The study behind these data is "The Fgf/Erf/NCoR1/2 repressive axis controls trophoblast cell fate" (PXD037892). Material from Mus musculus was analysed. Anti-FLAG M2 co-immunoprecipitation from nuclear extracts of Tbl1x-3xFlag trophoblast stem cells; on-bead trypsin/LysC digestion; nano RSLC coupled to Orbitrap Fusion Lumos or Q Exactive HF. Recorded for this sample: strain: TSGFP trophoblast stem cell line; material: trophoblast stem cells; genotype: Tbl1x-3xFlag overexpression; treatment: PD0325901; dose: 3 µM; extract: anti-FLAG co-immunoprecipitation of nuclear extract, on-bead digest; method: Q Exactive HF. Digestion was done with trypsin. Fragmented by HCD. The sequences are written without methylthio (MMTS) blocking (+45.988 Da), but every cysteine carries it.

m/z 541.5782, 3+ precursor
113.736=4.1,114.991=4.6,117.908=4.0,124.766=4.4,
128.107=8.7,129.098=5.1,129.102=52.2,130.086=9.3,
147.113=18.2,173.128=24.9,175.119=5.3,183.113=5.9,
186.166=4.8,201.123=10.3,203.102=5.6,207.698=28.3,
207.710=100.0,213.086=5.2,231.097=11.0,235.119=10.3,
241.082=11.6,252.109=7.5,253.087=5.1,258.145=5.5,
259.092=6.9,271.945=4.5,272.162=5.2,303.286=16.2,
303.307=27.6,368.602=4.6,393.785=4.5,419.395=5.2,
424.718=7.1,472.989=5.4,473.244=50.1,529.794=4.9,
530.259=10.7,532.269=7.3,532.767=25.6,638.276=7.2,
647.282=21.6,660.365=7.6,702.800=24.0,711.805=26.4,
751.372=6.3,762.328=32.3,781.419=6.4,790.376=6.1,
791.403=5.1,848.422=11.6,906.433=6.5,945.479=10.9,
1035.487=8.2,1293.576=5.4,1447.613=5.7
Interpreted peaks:
y1-H2O: 129.102
y1-NH3: 130.086
y1: 147.113
a2: 173.128
b2-H2O: 183.113
b2: 201.123
y2-NH3: 258.145
y4: 532.269
y10-H2O²⁺: 638.276
y10²⁺: 647.282
y5: 660.365
y11-H2O²⁺: 702.800
y11²⁺: 711.805
y12²⁺: 762.328
y6: 791.403
y7: 906.433
Candidate: VTEEEEDMKQEQK
Confidence in the match: almost certain
Other contenders: n/a
PTMs: none
Elemental formula: C65H107N17O29S
Precursor error: -0.8 ppm
Share of listed intensity explained: 36%
Bond coverage: 8 of 12
Organism: Mus musculus
Measured neutral mass: 1621.713 Da